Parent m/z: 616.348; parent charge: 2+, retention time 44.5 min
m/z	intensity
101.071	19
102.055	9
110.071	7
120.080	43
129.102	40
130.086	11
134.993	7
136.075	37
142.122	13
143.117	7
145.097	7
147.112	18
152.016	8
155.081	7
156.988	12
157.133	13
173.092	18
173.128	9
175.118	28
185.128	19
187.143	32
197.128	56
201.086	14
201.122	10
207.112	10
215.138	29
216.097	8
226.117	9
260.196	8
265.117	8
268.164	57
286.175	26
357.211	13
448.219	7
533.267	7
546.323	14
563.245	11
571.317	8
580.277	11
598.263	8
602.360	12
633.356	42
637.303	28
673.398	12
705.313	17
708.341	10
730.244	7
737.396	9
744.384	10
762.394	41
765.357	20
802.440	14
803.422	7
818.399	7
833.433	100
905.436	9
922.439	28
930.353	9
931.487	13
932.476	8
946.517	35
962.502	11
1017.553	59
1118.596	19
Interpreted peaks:
Q immonium	101.071
E immonium	102.055
y1-18	129.102
y1-17	130.086
internal TA-28	145.097
y1	147.112
internal TA-18	155.081
internal AL-28	157.133
internal TA	173.092
internal AL	185.128
a2	187.143
b2-18	197.128
internal AE	201.086
b2	215.138
y2	260.196
b3-18	268.164
b3	286.175
internal TALA	357.211
y5	546.323
y6	633.356
y7-18	744.384
y7	762.394
y8	833.433
y9	946.517
y10	1017.553
y11	1118.596
Match: ITALAESGTQLK
Confidence: toss-up, 50%
Other candidates: LTALAESGTQLK, toss-up, 50%
Leucine and isoleucine cannot be told apart here.

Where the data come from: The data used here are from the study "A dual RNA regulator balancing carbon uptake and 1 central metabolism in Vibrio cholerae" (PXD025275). Species: Vibrio cholerae O1 biovar El Tor str. N16961. Sample details: material: cell lysate immunoprecipitate; genotype: wild type with SPA-tagged vcdP over-expression plasmid; treatment: anti-FLAG pull-down; medium: LB; time: mid-log phase. The digestion used trypsin. Precursors were fragmented using HCD; instrument: Q Exactive Plus.